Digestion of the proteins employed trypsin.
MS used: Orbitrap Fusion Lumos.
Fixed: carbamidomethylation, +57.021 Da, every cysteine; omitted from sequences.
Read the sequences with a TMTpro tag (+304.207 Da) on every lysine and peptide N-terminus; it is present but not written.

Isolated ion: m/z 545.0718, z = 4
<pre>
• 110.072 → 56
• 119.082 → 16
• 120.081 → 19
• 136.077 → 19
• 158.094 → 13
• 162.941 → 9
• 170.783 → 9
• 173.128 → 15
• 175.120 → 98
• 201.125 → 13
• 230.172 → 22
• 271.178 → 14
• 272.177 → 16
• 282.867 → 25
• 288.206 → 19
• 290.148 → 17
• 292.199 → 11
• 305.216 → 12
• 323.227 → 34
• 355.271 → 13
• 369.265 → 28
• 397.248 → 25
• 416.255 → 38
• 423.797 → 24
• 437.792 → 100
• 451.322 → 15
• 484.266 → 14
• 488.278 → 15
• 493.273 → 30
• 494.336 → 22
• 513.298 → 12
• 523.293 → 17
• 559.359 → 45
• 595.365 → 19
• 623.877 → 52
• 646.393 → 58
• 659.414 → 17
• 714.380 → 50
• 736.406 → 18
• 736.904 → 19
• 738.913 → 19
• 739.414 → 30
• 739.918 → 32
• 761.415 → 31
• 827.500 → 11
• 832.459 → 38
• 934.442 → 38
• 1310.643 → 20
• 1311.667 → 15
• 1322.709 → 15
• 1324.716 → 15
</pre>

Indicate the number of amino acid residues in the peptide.
15 amino acid residues.

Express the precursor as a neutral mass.
M = (m/z − 1.00728) × 4 = 2176.258 Da.

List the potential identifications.
1. KHLSDGVADSGLTLR (confidence 99%)

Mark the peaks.
437.792 [b2^2], 175.120 [y1], 646.393 [y6], 110.072 [imm(H)], 623.877 [b6^2], 559.359 [y5], 416.255 [b6^3], 832.459 [y8], 761.415 [y7], 369.265 [b1^2], 397.248 [b5^3], 494.336 [b3^2], 595.365 [b5^2], 288.206 [y2], 173.128 [LS-CO internal], 271.178 [y2-NH3], 158.094 [y1-NH3], 201.125 [LS internal], 305.216 [tag ion], 292.199 [b2^3]

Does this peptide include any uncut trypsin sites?
1 skipped, after K1.